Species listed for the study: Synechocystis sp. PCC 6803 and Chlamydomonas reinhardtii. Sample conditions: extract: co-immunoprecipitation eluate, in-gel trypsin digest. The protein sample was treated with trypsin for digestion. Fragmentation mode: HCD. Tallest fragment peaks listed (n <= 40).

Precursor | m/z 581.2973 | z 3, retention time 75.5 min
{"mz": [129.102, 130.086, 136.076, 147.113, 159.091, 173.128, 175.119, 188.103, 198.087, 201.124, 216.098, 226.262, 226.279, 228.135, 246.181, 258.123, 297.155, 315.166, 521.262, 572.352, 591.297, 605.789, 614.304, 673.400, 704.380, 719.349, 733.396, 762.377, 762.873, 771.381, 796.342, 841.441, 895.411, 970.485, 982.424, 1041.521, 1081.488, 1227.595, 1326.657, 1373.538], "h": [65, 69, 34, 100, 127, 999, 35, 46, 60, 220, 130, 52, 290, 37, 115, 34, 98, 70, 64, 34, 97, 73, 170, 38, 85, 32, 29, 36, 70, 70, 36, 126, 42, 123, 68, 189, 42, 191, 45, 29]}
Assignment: SLNTVWAEHLSEEVK
Probability correct: 99%
Mods: none
Calculated monoisotopic mass: 1740.8683 Da
Error: +1.0 ppm
Bond coverage: 11 of 14
Order not shown by the fragments: S1-L2, S11-E13
Ions assigned:
129.102 y1-H2O
130.086 y1-NH3
147.113 y1
159.091 imm W
173.128 a2
188.103 internal-NT-CO
198.087 internal-NT-H2O
201.124 b2
216.098 internal-NT
228.135 internal-LN
246.181 y2
258.123 internal-WA
297.155 b3-H2O
315.166 b3
521.262 y9 2+
591.297 y5
605.789 y10-NH3 2+
614.304 y10 2+
704.380 y6
762.377 y13-H2O 2+
762.873 y13-NH3 2+
771.381 y13 2+
841.441 y7
970.485 y8
1041.521 y9
1227.595 y10
1326.657 y11